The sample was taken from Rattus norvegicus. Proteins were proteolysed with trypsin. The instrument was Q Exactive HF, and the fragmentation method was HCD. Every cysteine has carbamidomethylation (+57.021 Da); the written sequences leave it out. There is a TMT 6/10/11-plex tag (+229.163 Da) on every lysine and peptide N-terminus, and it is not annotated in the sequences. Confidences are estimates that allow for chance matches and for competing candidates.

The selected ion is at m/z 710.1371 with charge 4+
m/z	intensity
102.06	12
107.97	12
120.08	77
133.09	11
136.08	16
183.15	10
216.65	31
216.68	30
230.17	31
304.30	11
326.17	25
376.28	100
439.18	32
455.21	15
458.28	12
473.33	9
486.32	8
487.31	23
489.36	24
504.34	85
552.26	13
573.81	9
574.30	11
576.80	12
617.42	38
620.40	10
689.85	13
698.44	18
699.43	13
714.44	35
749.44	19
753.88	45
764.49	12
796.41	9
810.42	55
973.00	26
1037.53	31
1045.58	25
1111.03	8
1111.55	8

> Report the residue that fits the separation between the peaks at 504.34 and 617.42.
Gap of 113.08 observed, consistent with residue mass 113.08 for leucine or isoleucine (L/I).

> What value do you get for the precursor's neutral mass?
Neutral mass: 2836.519 Da; formula: (m/z − 1.00728) × 4.

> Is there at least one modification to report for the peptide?
Yes, specifically deamidation on N2.

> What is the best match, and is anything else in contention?
IN[Deamidated]DRFEFPEQLPLDEFLQK
Reliability: highly likely

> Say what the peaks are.
* 102.06 = imm(E)
* 120.08 = imm(F)
* 230.17 = intact tag
* 326.17 = internal PLD
* 376.28 = y1+
* 455.21 = internal PLDE
* 458.28 = b2+
* 486.32 = y2-H2O+
* 487.31 = y2-NH3+
* 504.34 = y2+
* 576.80 = b7++
* 617.42 = y3+
* 689.85 = b9++
* 753.88 = b10++
* 764.49 = y4+
* 810.42 = b11++
* 973.00 = b14++
* 1037.53 = b15++

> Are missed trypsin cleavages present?
The chain stayed uncut after R4, which makes 1.